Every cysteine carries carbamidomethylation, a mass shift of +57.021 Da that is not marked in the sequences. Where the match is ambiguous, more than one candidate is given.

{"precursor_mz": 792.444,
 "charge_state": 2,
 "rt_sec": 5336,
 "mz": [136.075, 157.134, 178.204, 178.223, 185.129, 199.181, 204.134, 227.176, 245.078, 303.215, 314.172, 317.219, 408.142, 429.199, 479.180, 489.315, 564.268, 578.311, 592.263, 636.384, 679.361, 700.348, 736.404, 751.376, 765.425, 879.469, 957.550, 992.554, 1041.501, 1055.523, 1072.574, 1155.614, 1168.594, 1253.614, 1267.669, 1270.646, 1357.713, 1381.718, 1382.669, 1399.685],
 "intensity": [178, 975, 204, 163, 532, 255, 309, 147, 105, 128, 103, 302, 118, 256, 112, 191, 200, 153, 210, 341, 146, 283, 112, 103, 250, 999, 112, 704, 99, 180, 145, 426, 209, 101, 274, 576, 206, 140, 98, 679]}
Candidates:
  LLGEVDHYQLVLGK (99%)
Modifications: none
Elemental formula: C73H118N18O21
Monoisotopic mass: 1582.8719 Da
Backbone bonds with an ion: 7 of 13
Measured neutral mass: 1582.873 Da
Fragment matches: 136.08 (Y immonium), 199.18 (a2), 204.13 (y2), 227.18 (b2), 317.22 (y3), 679.36 (y12^2+), 957.55 (y8), 1055.52 (b9), 1072.57 (y9), 1168.59 (b10), 1267.67 (b11), 1357.71 (y12)
Looks chimeric with: AIEDYINEFSVRK/2 at m/z 792.41, with 185.13 (b2), 303.22 (y2), 314.17 (b3), 429.20 (b4), 489.32 (y4), 592.26 (b5), 636.38 (y5), 765.43 (y6), 879.47 (y7), 992.55 (y8), 1155.61 (y9), 1270.65 (y10), 1399.69 (y11)

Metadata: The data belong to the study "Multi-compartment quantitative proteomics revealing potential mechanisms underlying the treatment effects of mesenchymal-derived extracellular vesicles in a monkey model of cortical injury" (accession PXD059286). Sample from Macaca mulatta. Sample conditions: material: depleted plasma; health: cortical injury of primary motor cortex; time: 14 days after injury (before second infusion). Cleaved with trypsin. Setup: Orbitrap Fusion Lumos, HCD.